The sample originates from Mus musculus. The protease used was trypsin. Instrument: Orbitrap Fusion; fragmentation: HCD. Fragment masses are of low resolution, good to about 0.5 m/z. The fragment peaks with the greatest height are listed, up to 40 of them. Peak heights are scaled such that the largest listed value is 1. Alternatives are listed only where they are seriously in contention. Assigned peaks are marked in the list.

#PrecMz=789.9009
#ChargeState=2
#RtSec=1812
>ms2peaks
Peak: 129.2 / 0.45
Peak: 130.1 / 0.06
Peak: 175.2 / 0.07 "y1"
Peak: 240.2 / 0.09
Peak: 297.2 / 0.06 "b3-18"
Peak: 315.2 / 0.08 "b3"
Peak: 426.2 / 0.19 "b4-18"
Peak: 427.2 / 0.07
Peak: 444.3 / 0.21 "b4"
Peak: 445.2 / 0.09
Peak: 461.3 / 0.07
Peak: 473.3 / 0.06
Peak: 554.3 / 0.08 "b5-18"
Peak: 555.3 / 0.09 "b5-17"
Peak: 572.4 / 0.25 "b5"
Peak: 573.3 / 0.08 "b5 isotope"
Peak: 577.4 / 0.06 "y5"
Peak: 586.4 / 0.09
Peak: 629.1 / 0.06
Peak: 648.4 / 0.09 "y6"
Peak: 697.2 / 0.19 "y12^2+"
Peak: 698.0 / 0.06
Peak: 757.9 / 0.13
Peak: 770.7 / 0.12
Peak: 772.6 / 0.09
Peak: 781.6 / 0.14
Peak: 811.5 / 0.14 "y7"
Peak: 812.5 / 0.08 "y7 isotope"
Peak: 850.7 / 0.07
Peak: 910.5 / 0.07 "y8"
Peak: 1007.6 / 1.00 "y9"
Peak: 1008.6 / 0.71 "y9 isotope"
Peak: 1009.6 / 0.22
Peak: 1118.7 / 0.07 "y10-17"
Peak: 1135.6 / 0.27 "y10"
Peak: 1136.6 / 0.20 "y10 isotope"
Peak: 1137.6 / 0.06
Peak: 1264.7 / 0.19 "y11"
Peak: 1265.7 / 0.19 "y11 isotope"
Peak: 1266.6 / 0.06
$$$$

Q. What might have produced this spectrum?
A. GEKEQPVYAMTGLR (0.99)

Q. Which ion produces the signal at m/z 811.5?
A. The annotation at m/z 811.5 is y7, which stands for the last 7 residues (YAMTGLR), charge 1+.